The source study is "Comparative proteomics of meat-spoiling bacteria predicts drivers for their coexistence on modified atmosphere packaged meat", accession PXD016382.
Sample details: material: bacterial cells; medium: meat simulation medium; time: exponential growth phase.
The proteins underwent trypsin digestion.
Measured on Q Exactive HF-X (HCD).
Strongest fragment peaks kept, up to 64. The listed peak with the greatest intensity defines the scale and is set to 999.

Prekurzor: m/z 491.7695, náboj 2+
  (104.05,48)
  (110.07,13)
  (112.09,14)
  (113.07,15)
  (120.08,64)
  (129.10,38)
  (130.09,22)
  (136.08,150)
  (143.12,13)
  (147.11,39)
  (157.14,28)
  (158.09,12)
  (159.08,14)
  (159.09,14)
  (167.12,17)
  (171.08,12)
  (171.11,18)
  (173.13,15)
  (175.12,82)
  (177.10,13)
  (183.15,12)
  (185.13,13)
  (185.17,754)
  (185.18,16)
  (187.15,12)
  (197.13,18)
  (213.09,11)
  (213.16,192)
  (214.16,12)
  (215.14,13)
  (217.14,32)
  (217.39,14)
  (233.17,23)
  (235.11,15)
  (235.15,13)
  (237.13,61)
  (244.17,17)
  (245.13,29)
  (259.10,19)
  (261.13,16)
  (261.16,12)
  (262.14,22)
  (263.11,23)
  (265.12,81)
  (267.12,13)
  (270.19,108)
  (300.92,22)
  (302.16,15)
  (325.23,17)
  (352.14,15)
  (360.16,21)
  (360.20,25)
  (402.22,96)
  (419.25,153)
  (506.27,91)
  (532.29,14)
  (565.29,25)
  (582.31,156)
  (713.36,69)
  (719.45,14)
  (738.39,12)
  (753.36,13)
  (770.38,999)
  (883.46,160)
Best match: VLGMYPFR
Assignment confidence: 99%
PTMs: none; Elemental formula: C47H71N11O10S; Calculated monoisotopic mass: 981.5106 Da; Intensity explained: 79%; Bonds covered: 6 of 7; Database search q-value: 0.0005; Protein match: Protein translocase subunit SecA (secA, A0A2X0R1Y7); Measured neutral mass: 981.524 Da
Marked peaks: 175.12 [y1] | 419.25 [y3] | 582.31 [y4] | 713.36 [y5] | 770.38 [y6] | 883.46 [y7] | 213.16 [b2] | 270.19 [b3] | 158.09 [y1-NH3] | 402.22 [y3-NH3] | 565.29 [y4-NH3] | 753.36 [y6-NH3] | 185.17 [a2] | 143.12 [int(LG-CO)] | 171.11 [int(LG)] | 217.14 [int(PF-CO)] | 245.13 [int(PF)] | 261.13 [int(YP)] | 302.16 [int(LGM)] | 352.14 [int(GMY)] | 104.05 [imm M] | 112.09 [imm R-NH3] | 120.08 [imm F] | 136.08 [imm Y]